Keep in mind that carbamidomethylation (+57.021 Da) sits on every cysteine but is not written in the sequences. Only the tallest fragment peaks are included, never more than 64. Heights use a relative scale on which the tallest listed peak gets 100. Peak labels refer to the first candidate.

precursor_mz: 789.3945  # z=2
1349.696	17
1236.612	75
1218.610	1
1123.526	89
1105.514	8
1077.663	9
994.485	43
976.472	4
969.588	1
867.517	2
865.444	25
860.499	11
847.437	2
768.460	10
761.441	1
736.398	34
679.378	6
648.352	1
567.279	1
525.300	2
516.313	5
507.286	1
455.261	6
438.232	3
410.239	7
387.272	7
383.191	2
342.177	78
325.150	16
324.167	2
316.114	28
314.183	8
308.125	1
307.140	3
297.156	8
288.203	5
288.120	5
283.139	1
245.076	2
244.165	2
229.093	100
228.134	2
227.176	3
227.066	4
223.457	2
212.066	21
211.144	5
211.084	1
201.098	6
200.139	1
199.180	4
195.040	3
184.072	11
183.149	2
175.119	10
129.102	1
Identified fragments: 175.119 (y1), 199.180 (LL-CO internal), 200.139 (NL-CO internal), 201.098 (a2), 211.084 (b2-H2O), 212.066 (b2-NH3), 227.176 (LL internal), 228.134 (NL internal), 229.093 (b2), 288.203 (y2), 314.183 (a3), 316.114 (EEG internal), 324.167 (b3-H2O), 325.150 (b3-NH3), 342.177 (b3), 387.272 (y3), 438.232 (b4-NH3), 455.261 (b4), 516.313 (y4), 567.279 (b5-NH3), 679.378 (y5), 736.398 (y6), 847.437 (y7-H2O), 865.444 (y7), 976.472 (y8-H2O), 994.485 (y8), 1105.514 (y9-H2O), 1123.526 (y9), 1218.610 (y10-H2O), 1236.612 (y10), 1349.696 (y11)
Candidates:
- NNLLEEEGYEVLR - 0.99
Elemental formula: C68H108N18O25 | Calculated monoisotopic mass: 1576.7733 Da | Intensity explained: 86% | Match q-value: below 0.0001 | Organism: Nitrososphaera viennensis

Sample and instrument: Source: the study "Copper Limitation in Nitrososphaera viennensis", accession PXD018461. Sample origin: Nitrososphaera viennensis EN76. Sample conditions: strain: EN76; material: cells; treatment: copper limitation (TETA chelator); time: 13 days; extract: TRIzol protein extract. The enzyme used for digestion was trypsin. Acquisition instrument: Q Exactive Plus. Where isotope peaks gave a fragment's charge, it was converted to its singly charged m/z.